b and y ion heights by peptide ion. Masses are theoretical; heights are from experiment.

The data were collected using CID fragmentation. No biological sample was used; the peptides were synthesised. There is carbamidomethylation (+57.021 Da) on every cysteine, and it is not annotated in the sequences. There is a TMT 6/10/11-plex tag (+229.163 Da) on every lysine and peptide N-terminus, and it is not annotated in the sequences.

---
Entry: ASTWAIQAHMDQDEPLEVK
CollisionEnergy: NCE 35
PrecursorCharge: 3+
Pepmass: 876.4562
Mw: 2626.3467
productMz: [359.239, 376.276, 388.239, 472.287, 475.344, 489.287, 598.325, 604.387, 651.343, 663.845, 675.366, 717.471, 721.358, 746.403, 785.393, 814.524, 820.911, 842.901, 859.488, 884.940, 907.422, 941.483, 943.566, 955.949, 977.001, 987.546, 1012.491, 1058.583, 1070.041, 1077.012, 1126.546, 1164.081, 1186.652, 1195.642, 1301.679, 1432.719, 1569.768]
i: [35, 368, 35, 18, 175, 70, 246, 105, 53, 88, 123, 140, 368, 298, 263, 684, 123, 1000, 316, 35, 684, 53, 316, 88, 35, 246, 105, 491, 53, 140, 263, 53, 88, 70, 228, 105, 35]
ion: ["y4++", "y1", "b2", "y6++", "y2", "b3", "b9++", "y3", "y9++", "b10++", "b4", "y4", "b11++", "b5", "y11++", "y5", "y12++", "b13++", "b6", "y13++", "b14++", "y14++", "y6", "b15++", "y15++", "b7", "b16++", "b8", "y16++", "b17++", "b18++", "y18++", "y8", "b9", "y9", "y10", "b12"]

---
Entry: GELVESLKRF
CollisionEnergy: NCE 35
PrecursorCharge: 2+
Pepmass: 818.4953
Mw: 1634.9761
productMz: [287.192, 322.187, 416.234, 440.284, 529.318, 554.340, 610.882, 628.387, 657.905, 675.403, 679.445, 735.956, 757.429, 792.529, 844.461, 879.561, 957.545, 1008.604, 1107.672, 1220.756, 1314.803, 1349.799]
i: [40, 20, 230, 30, 180, 20, 170, 180, 90, 20, 70, 1000, 360, 40, 60, 400, 30, 170, 120, 160, 50, 30]
ion: ["b1", "y2", "b2", "y5++", "b3", "y7++", "y8++", "b4", "b8++", "y9++", "y3", "b9++", "b5", "y4", "b6", "y5", "b7", "y6", "y7", "y8", "b8", "y9"]

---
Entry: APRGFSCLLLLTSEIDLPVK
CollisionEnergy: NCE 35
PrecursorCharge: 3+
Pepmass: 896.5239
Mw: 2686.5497
productMz: [286.702, 301.207, 343.244, 376.276, 400.758, 475.344, 503.261, 554.361, 559.803, 565.337, 572.397, 611.383, 615.861, 616.345, 672.887, 685.481, 728.945, 729.429, 758.451, 779.952, 785.487, 800.508, 823.469, 842.029, 845.483, 887.990, 913.592, 922.044, 944.532, 965.560, 1002.045, 1005.514, 1039.094, 1042.635, 1058.587, 1067.605, 1107.114, 1118.598, 1129.667, 1145.656, 1156.648, 1194.182, 1230.714, 1231.682, 1343.798, 1344.766, 1456.882, 1457.850]
i: [10, 10, 60, 180, 10, 50, 10, 10, 20, 20, 630, 10, 20, 130, 250, 290, 50, 280, 50, 190, 40, 290, 70, 50, 60, 180, 180, 40, 340, 30, 710, 30, 30, 100, 1000, 10, 30, 30, 90, 40, 180, 30, 90, 40, 40, 60, 20, 30]
ion: ["y3++", "b1", "y4++", "y1", "y5++", "y2", "b7++", "b3", "b8++", "y8++", "y3", "b4", "y9++", "b9++", "b10++", "y4", "y11++", "b11++", "b5", "b12++", "y12++", "y5", "b13++", "y13++", "b6", "b14++", "y6", "y14++", "b15++", "y15++", "b16++", "b7", "y16++", "y7", "b17++", "y17++", "b18++", "b8", "y8", "y18++", "b19++", "y19++", "y9", "b9", "y10", "b10", "y11", "b11"]

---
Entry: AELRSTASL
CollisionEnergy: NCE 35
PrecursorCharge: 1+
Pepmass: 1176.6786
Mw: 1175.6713
productMz: [430.250, 543.334, 634.352, 699.435, 747.436, 786.467, 876.479, 887.515, 958.552, 1045.584]
i: [120, 90, 150, 170, 1000, 40, 30, 40, 80, 200]
ion: ["b2", "b3", "y6", "b4", "y7", "b5", "y8", "b6", "b7", "b8"]

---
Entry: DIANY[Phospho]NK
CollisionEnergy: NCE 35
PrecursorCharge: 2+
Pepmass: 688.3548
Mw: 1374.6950
productMz: [345.197, 376.276, 458.281, 459.718, 490.319, 516.260, 529.318, 643.361, 733.348, 847.391, 886.391, 918.428, 1000.434, 1031.512]
i: [900, 420, 720, 60, 510, 60, 430, 440, 170, 550, 160, 1000, 270, 600]
ion: ["b1", "y1", "b2", "y5++", "y2", "y6++", "b3", "b4", "y3", "y4", "b5", "y5", "b6", "y6"]

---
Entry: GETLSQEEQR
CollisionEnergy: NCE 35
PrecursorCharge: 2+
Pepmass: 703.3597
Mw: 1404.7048
productMz: [287.192, 303.178, 345.164, 388.680, 416.234, 432.220, 517.282, 561.263, 630.366, 689.321, 717.398, 776.353, 845.457, 889.437, 974.499, 990.485, 1103.542, 1119.528, 1231.600]
i: [80, 550, 10, 160, 290, 220, 320, 60, 500, 100, 220, 300, 360, 190, 690, 410, 1000, 80, 250]
ion: ["b1", "y2", "y5++", "y6++", "b2", "y3", "b3", "y4", "b4", "y5", "b5", "y6", "b6", "y7", "b7", "y8", "b8", "y9", "b9"]

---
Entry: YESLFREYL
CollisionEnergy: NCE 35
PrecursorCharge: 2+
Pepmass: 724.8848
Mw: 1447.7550
productMz: [295.165, 393.234, 513.284, 522.276, 577.806, 580.309, 609.308, 659.337, 840.461, 869.461, 927.493, 1056.536]
i: [83, 250, 875, 833, 1000, 83, 458, 792, 125, 500, 792, 417]
ion: ["y2", "b1", "b6++", "b2", "b7++", "y4", "b3", "b8++", "y6", "b5", "y7", "y8"]